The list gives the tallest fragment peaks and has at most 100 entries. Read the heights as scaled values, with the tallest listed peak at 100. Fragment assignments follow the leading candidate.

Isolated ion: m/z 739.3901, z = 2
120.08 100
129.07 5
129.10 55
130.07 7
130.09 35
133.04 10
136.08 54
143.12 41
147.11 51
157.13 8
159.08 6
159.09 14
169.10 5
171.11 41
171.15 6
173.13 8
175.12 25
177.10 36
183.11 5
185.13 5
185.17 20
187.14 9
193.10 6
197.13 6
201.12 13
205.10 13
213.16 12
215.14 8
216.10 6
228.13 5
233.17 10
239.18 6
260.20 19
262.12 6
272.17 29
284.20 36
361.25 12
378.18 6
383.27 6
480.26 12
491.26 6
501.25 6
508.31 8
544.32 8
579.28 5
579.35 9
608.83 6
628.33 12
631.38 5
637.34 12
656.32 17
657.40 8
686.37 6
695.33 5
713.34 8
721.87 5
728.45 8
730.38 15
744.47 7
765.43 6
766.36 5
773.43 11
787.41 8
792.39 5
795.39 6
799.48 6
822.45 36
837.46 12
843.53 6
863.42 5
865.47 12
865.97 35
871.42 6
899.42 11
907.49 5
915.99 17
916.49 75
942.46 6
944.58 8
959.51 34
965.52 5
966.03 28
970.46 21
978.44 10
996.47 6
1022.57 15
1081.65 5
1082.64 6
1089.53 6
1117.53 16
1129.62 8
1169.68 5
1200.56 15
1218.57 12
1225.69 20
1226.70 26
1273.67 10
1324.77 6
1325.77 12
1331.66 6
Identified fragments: y1 +K (147.11); y2 +L (260.20); y3 +T (361.25); y4 +F (508.31); y5 +A (579.35); y6 +W (765.43); y7 +G (822.45); y8 +H (959.51); y8^2 (480.26); y10 +GL (1129.62); y11^2 +S (608.83); y12 +G (1273.67); y12^2 (637.34); b2 +GF (205.10); b3 +G (262.12); b7 (656.32); b8 +G (713.34); b9 +W (899.42); b10 +A (970.46); b11 +F (1117.53); b12 +T (1218.57); b13 +L (1331.66); y1-H2O (129.10); y1-NH3 (130.09); b6-H2O (501.25); b8-H2O (695.33); b12-H2O (1200.56); a2 (177.10); a7 (628.33); a9 (871.42); a10 (942.46); a11 (1089.53); p-H2O^2 (730.38); immonium F (120.08); immonium W (159.09)
Interpretation: GFGSGLHGWAFTLK
Estimated probability: 99%
Could also be: n/a
PTMs: none | Formula: C71H100N18O17 | Calculated mass: 1476.7514 Da | Mass error: +9.6 ppm | Explained intensity: 44% | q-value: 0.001 | Taxon: Bombyx mori | Observed mass: 1476.766 Da | Cleavage: one end was not made by the enzyme | Order not shown by the fragments: G1-F2, G5-L6

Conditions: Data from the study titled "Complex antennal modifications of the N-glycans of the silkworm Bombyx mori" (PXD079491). The sample was taken from Bombyx mori. Conditions of this sample: extract: HILIC glycopeptide enrichment, trypsin in-solution digest. Digest: trypsin. Measured on Q Exactive HF (HCD).